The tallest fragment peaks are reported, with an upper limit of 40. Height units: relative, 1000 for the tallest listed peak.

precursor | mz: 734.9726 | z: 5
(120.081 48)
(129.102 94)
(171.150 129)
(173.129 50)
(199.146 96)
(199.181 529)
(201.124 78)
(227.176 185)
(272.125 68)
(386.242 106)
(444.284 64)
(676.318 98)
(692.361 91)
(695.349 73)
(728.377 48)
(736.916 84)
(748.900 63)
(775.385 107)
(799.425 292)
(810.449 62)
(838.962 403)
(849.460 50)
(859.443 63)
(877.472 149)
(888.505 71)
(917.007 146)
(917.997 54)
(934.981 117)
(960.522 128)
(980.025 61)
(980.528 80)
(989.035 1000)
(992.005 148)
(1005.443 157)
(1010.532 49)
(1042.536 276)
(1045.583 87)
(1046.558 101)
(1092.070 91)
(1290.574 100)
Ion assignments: 799.425 y14++, 1042.536 y19++, 1005.443 b9+, 877.472 y16++, 992.005 y18++, 934.981 y17++, 775.385 b7+, 386.242 y4+, 1290.574 b12+, 676.318 b6+, 129.102 y1-H2O+, 1092.070 y20++, 692.361 y12++, 201.124 y2-NH3+, 695.349 y19+++, 272.125 internal GDV, 748.900 y13++, 1010.532 y19-CH4SO++, 728.377 y20+++
Best match: GMDKMLVDDLGDVVVTNDGVTILREM[Oxidation]SVEHPAAK
P(correct): 0.90
Runners-up: none
Modifications: oxidation on M26
Chemical formula: C155H260N42O54S3
Calculated monoisotopic mass: 3669.8052 Da
Bonds covered: 13 of 33
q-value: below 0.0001
Precursor neutral mass: 3669.827 Da
Order not shown by the fragments: G1-L6, L10-D12, G19-V20, L23-H30, P31-K34

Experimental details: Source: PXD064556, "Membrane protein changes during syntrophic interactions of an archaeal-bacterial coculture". The study's record names Nitratidesulfovibrio vulgaris str. Hildenborough and Methanococcus maripaludis S2. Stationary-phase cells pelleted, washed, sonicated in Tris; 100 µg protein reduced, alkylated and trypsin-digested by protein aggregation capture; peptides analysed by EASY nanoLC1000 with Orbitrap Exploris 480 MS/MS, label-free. Experimental condition: material: whole cells; medium: CCMA medium, anaerobic, 37 °C; time: stationary phase. Peptides were produced with trypsin as the protease. Fragment spectra were generated by HCD and measured on Orbitrap Exploris 480.